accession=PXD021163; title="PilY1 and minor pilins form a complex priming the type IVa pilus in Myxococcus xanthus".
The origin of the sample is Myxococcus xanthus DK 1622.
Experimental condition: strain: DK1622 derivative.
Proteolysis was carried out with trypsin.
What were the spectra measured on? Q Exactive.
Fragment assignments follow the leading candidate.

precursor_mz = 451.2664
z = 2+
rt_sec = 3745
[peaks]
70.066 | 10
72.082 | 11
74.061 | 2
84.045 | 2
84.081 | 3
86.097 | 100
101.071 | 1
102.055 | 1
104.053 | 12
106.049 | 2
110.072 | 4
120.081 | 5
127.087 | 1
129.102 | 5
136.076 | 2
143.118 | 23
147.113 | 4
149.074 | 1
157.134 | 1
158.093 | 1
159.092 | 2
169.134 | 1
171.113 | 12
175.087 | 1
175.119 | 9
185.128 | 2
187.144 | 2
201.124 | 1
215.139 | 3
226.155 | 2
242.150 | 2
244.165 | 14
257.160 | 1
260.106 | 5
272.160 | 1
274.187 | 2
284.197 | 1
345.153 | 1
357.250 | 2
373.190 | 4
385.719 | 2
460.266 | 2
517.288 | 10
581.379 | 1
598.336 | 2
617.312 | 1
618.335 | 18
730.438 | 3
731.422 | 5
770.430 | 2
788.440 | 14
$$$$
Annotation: 175.119 = y_1 +R | 274.187 = y_2 +V | 460.266 = y_3 +W | 517.288 = y_4 +G | 618.335 = y_5 +T | 731.422 = y_6 +L | 788.440 = y_7 +G | 171.113 = b_2 +LG | 284.197 = b_3 +L | 158.093 = y_1-NH3 | 257.160 = y_2-NH3 | 770.430 = y_7-H2O | 385.719 = y_7-H2O^2+ | 143.118 = a_2 | 187.144 = int. LT-CO | 215.139 = int. LT | 272.160 = int. GLT | 345.153 = int. TGW | 72.082 = imm. V | 74.061 = imm. T | 86.097 = imm. L/I | 159.092 = imm. W
Suggested sequence: LGLTGWVR
Match probability: 99%
Error: +0.1 ppm
Share of listed intensity explained: 70%
Cleavages seen: 7 of 7
Protein: Acylphosphatase (acyP, Q1D0P6)
Residues: 35-42
Organism: Myxococcus xanthus
Residues the ladder does not order: none